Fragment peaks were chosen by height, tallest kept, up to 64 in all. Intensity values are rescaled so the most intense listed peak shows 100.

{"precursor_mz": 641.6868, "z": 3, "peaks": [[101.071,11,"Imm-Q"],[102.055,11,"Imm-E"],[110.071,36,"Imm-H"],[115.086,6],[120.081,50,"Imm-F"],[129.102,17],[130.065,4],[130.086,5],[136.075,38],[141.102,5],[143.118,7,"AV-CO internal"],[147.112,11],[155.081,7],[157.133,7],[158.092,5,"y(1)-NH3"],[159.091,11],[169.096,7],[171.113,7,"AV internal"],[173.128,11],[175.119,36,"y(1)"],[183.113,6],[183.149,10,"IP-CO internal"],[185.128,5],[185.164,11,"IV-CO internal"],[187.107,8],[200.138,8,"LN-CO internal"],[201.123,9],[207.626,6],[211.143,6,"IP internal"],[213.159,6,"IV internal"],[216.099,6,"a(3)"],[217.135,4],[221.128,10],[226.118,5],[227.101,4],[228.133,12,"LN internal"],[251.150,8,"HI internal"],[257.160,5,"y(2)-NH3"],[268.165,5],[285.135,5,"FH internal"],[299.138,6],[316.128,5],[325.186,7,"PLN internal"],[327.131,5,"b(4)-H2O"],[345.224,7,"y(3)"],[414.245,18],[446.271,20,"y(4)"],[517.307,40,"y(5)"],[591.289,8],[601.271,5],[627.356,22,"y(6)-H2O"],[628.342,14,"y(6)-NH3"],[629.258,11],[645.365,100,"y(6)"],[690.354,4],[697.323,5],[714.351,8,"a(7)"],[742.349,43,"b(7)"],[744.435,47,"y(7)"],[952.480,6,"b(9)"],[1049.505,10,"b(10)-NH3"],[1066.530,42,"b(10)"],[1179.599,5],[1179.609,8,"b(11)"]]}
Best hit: GGETFHIPLNIVQATAVR (99%)
Modifications: none | Bond coverage: 9 of 17 | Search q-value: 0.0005 | Measured neutral mass: 1922.039 Da

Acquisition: Proteins were digested with trypsin. Spectra were acquired on Q Exactive. These are deconvoluted peaks, so an ion of higher charge, the precursor included, can appear at its 1+ m/z.